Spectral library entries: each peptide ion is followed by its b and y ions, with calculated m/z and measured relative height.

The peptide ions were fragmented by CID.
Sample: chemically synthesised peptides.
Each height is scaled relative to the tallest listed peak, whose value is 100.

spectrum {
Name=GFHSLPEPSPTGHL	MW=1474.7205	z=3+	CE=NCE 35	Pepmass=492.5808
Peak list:
205.097 ... 1 [b2]
214.119 ... 1 [y4(2+)]
215.098 ... 1 [b4(2+)]
262.645 ... 19 [y5(2+)]
269.161 ... 1 [y2]
271.640 ... 1 [b5(2+)]
306.161 ... 3 [y6(2+)]
320.166 ... 4 [b6(2+)]
326.182 ... 1 [y3]
342.156 ... 2 [b3]
354.687 ... 100 [y7(2+)]
384.687 ... 46 [b7(2+)]
427.230 ... 2 [y4]
429.188 ... 1 [b4]
433.214 ... 8 [b8(2+)]
467.735 ... 14 [y9(2+)]
476.730 ... 48 [b9(2+)]
524.277 ... 37 [y10(2+)]
524.283 ... 37 [y5]
525.256 ... 9 [b10(2+)]
542.272 ... 9 [b5]
567.793 ... 1 [y11(2+)]
575.780 ... 1 [b11(2+)]
604.291 ... 1 [b12(2+)]
611.315 ... 5 [y6]
636.323 ... 1 [y12(2+)]
639.325 ... 1 [b6]
672.820 ... 1 [b13(2+)]
708.367 ... 25 [y7]
768.367 ... 57 [b7]
837.410 ... 1 [y8]
865.420 ... 1 [b8]
934.463 ... 1 [y9]
952.452 ... 7 [b9]
1049.505 ... 1 [b10]
}

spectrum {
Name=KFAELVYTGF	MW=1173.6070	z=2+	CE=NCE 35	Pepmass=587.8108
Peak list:
166.086 ... 2 [y1]
223.108 ... 14 [y2]
276.171 ... 1 [b2]
295.171 ... 1 [b5(2+)]
324.155 ... 21 [y3]
347.208 ... 2 [b3]
426.237 ... 1 [b7(2+)]
476.250 ... 12 [b4]
487.219 ... 86 [y4]
505.271 ... 3 [b9(2+)]
688.403 ... 100 [b6]
699.371 ... 10 [y6]
828.414 ... 3 [y7]
851.466 ... 32 [b7]
899.451 ... 1 [y8]
952.514 ... 26 [b8]
1009.535 ... 20 [b9]
1046.519 ... 1 [y9]
}

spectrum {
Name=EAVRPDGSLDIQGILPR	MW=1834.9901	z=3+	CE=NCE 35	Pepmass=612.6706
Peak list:
175.119 ... 2 [y1]
201.087 ... 4 [b2]
249.674 ... 1 [y4(2+)]
272.172 ... 41 [y2]
277.158 ... 3 [b5(2+)]
278.184 ... 1 [y5(2+)]
300.155 ... 4 [b3]
342.214 ... 14 [y6(2+)]
363.182 ... 2 [b7(2+)]
385.256 ... 58 [y3]
398.756 ... 44 [y7(2+)]
406.698 ... 5 [b8(2+)]
456.257 ... 10 [b4]
456.269 ... 10 [y8(2+)]
463.241 ... 13 [b9(2+)]
498.340 ... 27 [y4]
512.811 ... 43 [y9(2+)]
520.754 ... 18 [b10(2+)]
553.309 ... 7 [b5]
555.361 ... 100 [y5]
556.327 ... 42 [y10(2+)]
577.296 ... 47 [b11(2+)]
584.838 ... 32 [y11(2+)]
641.325 ... 69 [b12(2+)]
642.351 ... 12 [y12(2+)]
668.336 ... 8 [b6]
669.836 ... 30 [b13(2+)]
683.420 ... 51 [y6]
726.378 ... 92 [b14(2+)]
768.928 ... 26 [y14(2+)]
782.920 ... 68 [b15(2+)]
796.504 ... 95 [y7]
831.446 ... 11 [b16(2+)]
911.531 ... 7 [y8]
925.474 ... 10 [b9]
1024.615 ... 5 [y9]
1040.501 ... 15 [b10]
1111.647 ... 1 [y10]
1153.585 ... 7 [b11]
1168.668 ... 1 [y11]
1281.643 ... 1 [b12]
1283.695 ... 1 [y12]
1338.665 ... 1 [b13]
1380.748 ... 1 [y13]
1451.749 ... 1 [b14]
}

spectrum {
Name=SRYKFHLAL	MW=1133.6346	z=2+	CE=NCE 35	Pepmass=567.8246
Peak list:
203.139 ... 1 [y2]
227.145 ... 2 [y4(2+)]
244.140 ... 2 [b2]
268.153 ... 2 [b4(2+)]
316.223 ... 3 [y3]
407.204 ... 2 [b3]
410.217 ... 9 [b6(2+)]
453.282 ... 33 [y4]
466.759 ... 100 [b7(2+)]
502.277 ... 100 [b8(2+)]
524.309 ... 5 [y8(2+)]
535.299 ... 11 [b4]
600.350 ... 2 [y5]
682.367 ... 3 [b5]
728.445 ... 2 [y6]
819.426 ... 12 [b6]
891.509 ... 2 [y7]
932.510 ... 2 [b7]
1003.547 ... 1 [b8]
}

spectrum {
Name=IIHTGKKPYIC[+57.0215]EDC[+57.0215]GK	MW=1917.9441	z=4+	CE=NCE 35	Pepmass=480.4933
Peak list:
147.113 ... 1 [y1]
204.134 ... 2 [y2]
217.471 ... 1 [b6(3+)]
227.175 ... 5 [b2]
233.145 ... 1 [b4(2+)]
240.100 ... 1 [y4(2+)]
260.169 ... 1 [b7(3+)]
292.520 ... 1 [b8(3+)]
304.621 ... 1 [y5(2+)]
325.703 ... 1 [b6(2+)]
346.875 ... 1 [b9(3+)]
364.165 ... 14 [y3]
364.234 ... 14 [b3]
384.569 ... 16 [b10(3+)]
384.636 ... 16 [y6(2+)]
389.750 ... 1 [b7(2+)]
423.858 ... 1 [y10(3+)]
437.913 ... 37 [b11(3+)]
438.277 ... 37 [b8(2+)]
465.282 ... 8 [b4]
466.557 ... 7 [y11(3+)]
480.927 ... 1 [b12(3+)]
519.808 ... 23 [b9(2+)]
522.303 ... 1 [b5]
522.710 ... 1 [y8(2+)]
564.933 ... 99 [y14(3+)]
571.236 ... 2 [y9(2+)]
572.613 ... 2 [b14(3+)]
576.350 ... 6 [b10(2+)]
591.620 ... 7 [b15(3+)]
602.627 ... 100 [y15(3+)]
608.234 ... 19 [y5]
635.284 ... 3 [y10(2+)]
650.398 ... 2 [b6]
656.366 ... 15 [b11(2+)]
699.331 ... 1 [y11(2+)]
720.887 ... 1 [b12(2+)]
727.842 ... 4 [y12(2+)]
768.265 ... 10 [y6]
778.366 ... 10 [y13(2+)]
778.401 ... 10 [b13(2+)]
778.493 ... 10 [b7]
846.895 ... 1 [y14(2+)]
858.416 ... 1 [b14(2+)]
881.349 ... 1 [y7]
1038.609 ... 1 [b9]
1044.412 ... 1 [y8]
1141.465 ... 1 [y9]
}

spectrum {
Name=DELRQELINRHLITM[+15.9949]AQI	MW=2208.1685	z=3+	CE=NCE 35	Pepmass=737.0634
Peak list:
245.077 ... 3 [b2]
260.160 ... 3 [y2]
331.198 ... 3 [y3]
358.161 ... 2 [b3]
386.185 ... 2 [b6(2+)]
478.233 ... 6 [y4]
499.269 ... 4 [b8(2+)]
514.262 ... 4 [b4]
556.291 ... 6 [b9(2+)]
579.281 ... 12 [y5]
634.341 ... 14 [b10(2+)]
642.321 ... 11 [b5]
663.372 ... 34 [y11(2+)]
692.365 ... 12 [y6]
702.871 ... 21 [b11(2+)]
719.914 ... 52 [y12(2+)]
759.413 ... 36 [b12(2+)]
771.363 ... 8 [b6]
784.435 ... 6 [y13(2+)]
805.449 ... 9 [y7]
815.955 ... 100 [b13(2+)]
848.464 ... 9 [y14(2+)]
866.479 ... 30 [b14(2+)]
884.447 ... 20 [b7]
926.515 ... 9 [y15(2+)]
939.996 ... 27 [b15(2+)]
942.508 ... 5 [y8]
975.515 ... 67 [b16(2+)]
983.057 ... 13 [y16(2+)]
997.531 ... 5 [b8]
1039.544 ... 19 [b17(2+)]
1047.578 ... 3 [y17(2+)]
1098.609 ... 3 [y9]
1111.574 ... 2 [b9]
1212.652 ... 2 [y10]
1267.675 ... 1 [b10]
1325.736 ... 1 [y11]
1404.734 ... 1 [b11]
}

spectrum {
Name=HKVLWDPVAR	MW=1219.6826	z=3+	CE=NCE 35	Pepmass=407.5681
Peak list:
173.116 ... 1 [y3(2+)]
175.119 ... 2 [y1]
183.118 ... 1 [b3(2+)]
221.642 ... 23 [y4(2+)]
239.660 ... 1 [b4(2+)]
246.156 ... 5 [y2]
266.161 ... 1 [b2]
279.156 ... 6 [y5(2+)]
332.700 ... 14 [b5(2+)]
345.224 ... 9 [y3]
365.230 ... 2 [b3]
372.195 ... 2 [y6(2+)]
390.214 ... 100 [b6(2+)]
428.737 ... 1 [y7(2+)]
438.740 ... 2 [b7(2+)]
442.277 ... 74 [y4]
478.272 ... 3 [y8(2+)]
478.314 ... 3 [b4]
488.274 ... 3 [b8(2+)]
523.793 ... 2 [b9(2+)]
542.319 ... 3 [y9(2+)]
557.304 ... 11 [y5]
664.393 ... 3 [b5]
743.383 ... 1 [y6]
779.420 ... 8 [b6]
856.468 ... 1 [y7]
}

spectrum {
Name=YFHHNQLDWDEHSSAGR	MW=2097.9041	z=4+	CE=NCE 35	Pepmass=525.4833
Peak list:
152.092 ... 1 [y3(2+)]
175.119 ... 1 [y1]
205.438 ... 1 [y6(3+)]
232.140 ... 2 [y2]
239.124 ... 1 [y5(2+)]
276.458 ... 1 [b6(3+)]
286.795 ... 1 [y8(3+)]
293.132 ... 2 [b4(2+)]
303.178 ... 5 [y3]
307.654 ... 11 [y6(2+)]
311.139 ... 9 [b2]
314.152 ... 1 [b7(3+)]
348.821 ... 1 [y9(3+)]
350.154 ... 4 [b5(2+)]
372.175 ... 66 [y7(2+)]
387.164 ... 1 [y10(3+)]
390.210 ... 14 [y4]
414.183 ... 41 [b6(2+)]
414.521 ... 41 [b9(3+)]
424.858 ... 2 [y11(3+)]
429.689 ... 10 [y8(2+)]
448.198 ... 23 [b3]
467.544 ... 1 [y12(3+)]
470.725 ... 25 [b7(2+)]
477.242 ... 37 [y5]
505.559 ... 7 [y13(3+)]
528.238 ... 2 [b8(2+)]
541.564 ... 16 [b12(3+)]
551.245 ... 19 [y14(3+)]
570.575 ... 4 [b13(3+)]
580.242 ... 75 [y10(2+)]
585.257 ... 15 [b4]
599.585 ... 2 [b14(3+)]
614.300 ... 7 [y6]
621.278 ... 6 [b9(2+)]
623.264 ... 1 [b15(3+)]
636.784 ... 46 [y11(2+)]
642.271 ... 1 [b16(3+)]
645.954 ... 28 [y16(3+)]
678.791 ... 100 [b10(2+)]
699.300 ... 4 [b5]
700.813 ... 5 [y12(2+)]
743.313 ... 14 [b11(2+)]
743.343 ... 14 [y7]
757.835 ... 6 [y13(2+)]
811.842 ... 1 [b12(2+)]
826.364 ... 4 [y14(2+)]
827.358 ... 6 [b6]
858.370 ... 2 [y8]
894.893 ... 1 [y15(2+)]
934.393 ... 1 [b15(2+)]
940.442 ... 3 [b7]
1044.449 ... 1 [y9]
1055.469 ... 2 [b8]
1159.476 ... 1 [y10]
1241.549 ... 1 [b9]
1272.560 ... 1 [y11]
1356.576 ... 1 [b10]
1485.618 ... 1 [b11]
}

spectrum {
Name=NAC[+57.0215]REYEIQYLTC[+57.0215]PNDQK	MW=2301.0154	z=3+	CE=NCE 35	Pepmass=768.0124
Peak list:
251.613 ... 1 [b4(2+)]
275.171 ... 6 [y2]
301.151 ... 1 [y5(2+)]
316.134 ... 1 [b5(2+)]
346.118 ... 1 [b3]
381.166 ... 3 [y6(2+)]
390.198 ... 5 [y3]
397.666 ... 1 [b6(2+)]
431.690 ... 3 [y7(2+)]
462.187 ... 3 [b7(2+)]
488.232 ... 13 [y8(2+)]
502.219 ... 2 [b4]
504.241 ... 4 [y4]
518.729 ... 11 [b8(2+)]
569.763 ... 13 [y9(2+)]
582.759 ... 28 [b9(2+)]
601.294 ... 83 [y5]
631.262 ... 6 [b5]
633.793 ... 10 [y10(2+)]
664.290 ... 95 [b10(2+)]
690.335 ... 12 [y11(2+)]
720.832 ... 100 [b11(2+)]
754.856 ... 3 [y12(2+)]
761.325 ... 35 [y6]
836.388 ... 1 [y13(2+)]
862.372 ... 79 [y7]
899.898 ... 4 [b14(2+)]
900.909 ... 3 [y14(2+)]
923.368 ... 20 [b7]
975.456 ... 24 [y8]
1036.452 ... 19 [b8]
1138.520 ... 20 [y9]
1164.510 ... 20 [b9]
1266.578 ... 4 [y10]
1327.574 ... 9 [b10]
1440.658 ... 4 [b11]
1541.705 ... 2 [b12]
}